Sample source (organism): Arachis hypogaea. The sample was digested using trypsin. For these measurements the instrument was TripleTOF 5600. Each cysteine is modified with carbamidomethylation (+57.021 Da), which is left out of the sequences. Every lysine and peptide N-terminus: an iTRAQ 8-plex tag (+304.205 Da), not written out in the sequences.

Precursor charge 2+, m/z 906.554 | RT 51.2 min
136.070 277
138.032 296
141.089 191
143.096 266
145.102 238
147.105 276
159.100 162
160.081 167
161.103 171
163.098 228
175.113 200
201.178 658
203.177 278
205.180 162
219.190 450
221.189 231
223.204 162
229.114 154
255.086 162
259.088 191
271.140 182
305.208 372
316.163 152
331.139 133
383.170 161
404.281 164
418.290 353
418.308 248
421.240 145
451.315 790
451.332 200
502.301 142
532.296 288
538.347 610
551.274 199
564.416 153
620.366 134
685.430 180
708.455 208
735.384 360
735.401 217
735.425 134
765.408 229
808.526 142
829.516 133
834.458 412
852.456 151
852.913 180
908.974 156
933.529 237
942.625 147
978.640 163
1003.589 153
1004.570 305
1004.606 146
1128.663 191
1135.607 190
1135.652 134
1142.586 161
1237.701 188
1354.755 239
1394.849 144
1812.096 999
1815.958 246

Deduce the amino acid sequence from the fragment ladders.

For the precursor at m/z 906.554 in charge state 2+, the neutral mass is 1811.093 Da.

y series from the C-terminal end, starting value H2O + H+ (19.018):
y1 451.315: +432.297 = K(+304.21)
y2 564.416: +113.101 = L/I
y4 808.526: +244.110 = a gap that could be F + P, or L/I + M
y6 978.640: +170.114 = a gap that could be A + V, or G + L/I
Last y ion to whole peptide (MH+): 833.46 = an unassigned stretch

Stepping through the b ions from the N-terminus, beginning from a proton (1.007):
b1 418.290: +417.283 = L/I with the terminal +304.21
b3 620.366: +202.076 = a gap that could be A + M, or D + S, or T + T
b4 735.384: +115.018 = D
b5 834.458: +99.074 = V
b6 933.529: +99.071 = V
b7 1004.570: +71.041 = A
b8 1135.607: +131.037 = M
Remainder from the last b ion to MH+ minus water: 658.48 = an unassigned stretch

Given the precursor mass, the b ion at 1135.607 and the y ion at 564.416 break bonds that are 113.08 apart: L/I

That gives L[gap 202.076]DVVAMLLK; these steps do not settle the rest. Leu and Ile weigh the same, so both are written L.

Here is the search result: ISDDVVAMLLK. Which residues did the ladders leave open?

SD accounts for the 202.076 gap (calc. 202.059).
Its calculated mass is 1811.069 Da, and the precursor gives 1811.093.

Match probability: 99%
Peak labels: b1 (418.290) | y1 (451.315) | y2 (564.416) | b3 (620.366) | b4 (735.384) | y4 (808.526) | b5 (834.458) | b6 (933.529) | y6 (978.640) | b7 (1004.570) | b8 (1135.607) | precursor (1812.096)